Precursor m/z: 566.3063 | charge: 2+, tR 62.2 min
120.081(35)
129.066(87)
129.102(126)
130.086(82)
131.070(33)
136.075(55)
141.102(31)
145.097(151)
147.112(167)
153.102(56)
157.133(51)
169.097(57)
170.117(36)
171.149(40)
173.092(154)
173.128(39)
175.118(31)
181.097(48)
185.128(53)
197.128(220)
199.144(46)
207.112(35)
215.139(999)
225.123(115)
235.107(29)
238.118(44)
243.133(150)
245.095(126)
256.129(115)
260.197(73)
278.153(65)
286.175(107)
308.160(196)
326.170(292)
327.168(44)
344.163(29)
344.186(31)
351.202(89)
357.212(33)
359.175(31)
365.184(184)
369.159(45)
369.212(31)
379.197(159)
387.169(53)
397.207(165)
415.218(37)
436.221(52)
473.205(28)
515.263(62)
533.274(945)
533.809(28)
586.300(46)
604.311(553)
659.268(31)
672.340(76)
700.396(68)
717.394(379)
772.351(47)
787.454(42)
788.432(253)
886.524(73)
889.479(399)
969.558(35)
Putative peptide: EITALAPASMK
Probability: 0.99
Other contenders: nothing close
Modifications: none
Formula: C49H86N12O16S
Observed mass: 1130.598 Da
Residues whose order the peaks leave open: E1-I2
Peaks accounted for:
| m/z | ion |
|---|---|
| 215.139 | a2 |
| 533.274 | y5 |
| 604.311 | y6 |
| 889.479 | y9 |
| 717.394 | y7 |
| 326.170 | b3-H2O |
| 788.432 | y8 |
| 365.184 | y3 |
| 147.112 | y1 |
| 397.207 | b4-H2O |
| 173.092 | int. TA |
| 145.097 | int. TA-CO |
| 243.133 | b2 |
| 129.102 | y1-H2O |
| 256.129 | int. PAS |
| 225.123 | b2-H2O |
| 286.175 | int. ITA |
| 130.086 | y1-NH3 |
| 278.153 | y2 |
| 515.263 | y5-H2O |
| 169.097 | int. AP |
| 387.169 | int. PASM |
| 185.128 | int. AL |
| 436.221 | y4 |
| 157.133 | int. AL-CO |
| 586.300 | y6-H2O |
| 238.118 | int. PAS-H2O |
| 327.168 | int. APAS |
| 415.218 | b4 |
| 357.212 | int. TALA |
| 141.102 | int. AP-CO |

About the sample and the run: Derived from Marchantia polymorpha. Cleavage enzyme: trypsin. These are HCD spectra acquired on Orbitrap Exploris 480.